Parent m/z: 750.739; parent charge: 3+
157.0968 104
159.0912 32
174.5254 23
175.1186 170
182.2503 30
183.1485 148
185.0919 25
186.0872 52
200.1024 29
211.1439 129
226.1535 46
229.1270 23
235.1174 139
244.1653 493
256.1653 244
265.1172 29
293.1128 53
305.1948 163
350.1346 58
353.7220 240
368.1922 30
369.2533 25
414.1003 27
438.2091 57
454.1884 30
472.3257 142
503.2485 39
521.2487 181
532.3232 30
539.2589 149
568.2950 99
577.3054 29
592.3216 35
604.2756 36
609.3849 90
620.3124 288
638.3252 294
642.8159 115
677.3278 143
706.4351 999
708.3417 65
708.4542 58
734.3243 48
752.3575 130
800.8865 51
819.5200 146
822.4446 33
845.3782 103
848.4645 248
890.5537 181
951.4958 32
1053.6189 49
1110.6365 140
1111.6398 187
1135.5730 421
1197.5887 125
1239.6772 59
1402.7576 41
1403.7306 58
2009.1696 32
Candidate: [Carbamyl]-GVTHTVPIYEGYALPHAILR (near certain)
Modifications: carbamylation on the N-terminus
Elemental formula: C104H160N28O28
Calculated monoisotopic mass: 2249.1957 Da
Cleavages seen: 15 of 19
Stretches of unproven order: G1-V2, T3-H4, A17-L19
Fragment ions:
- y_6, 706.4351
- b_6, 638.3252
- b_6-18, 620.3124
- b_8, 848.4645
- y_6^2+, 353.7220
- y_10 iso1, 1111.6398
- b_5-18, 521.2487
- y_8, 890.5537
- y_1, 175.1186
- y_5^2+, 305.1948
- b_5, 539.2589
- internal PI-28, 183.1485
- y_7, 819.5200
- y_4, 472.3257
- y_10, 1110.6365
- internal PH, 235.1174
- internal PI, 211.1439
- b_11, 1197.5887
- y_5, 609.3849
- y_11, 1239.6772
- internal YEG, 350.1346
- b_4, 438.2091
- internal YE, 293.1128
- y_9, 1053.6189
- y_12, 1402.7576
- internal PIYE, 503.2485
- b_7^2+, 368.1922
- internal PHAIL, 532.3232
- b_2, 200.1024
- internal YE-28, 265.1172

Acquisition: The sample derives from Homo sapiens. The sample: material: lung tissue; clinical group: lung squamous cell carcinoma tumor; method: label-free LC-MS/MS, Q Exactive, basic reversed-phase fractionation; fraction: bRPLC fraction 10. Fragmentation by HCD.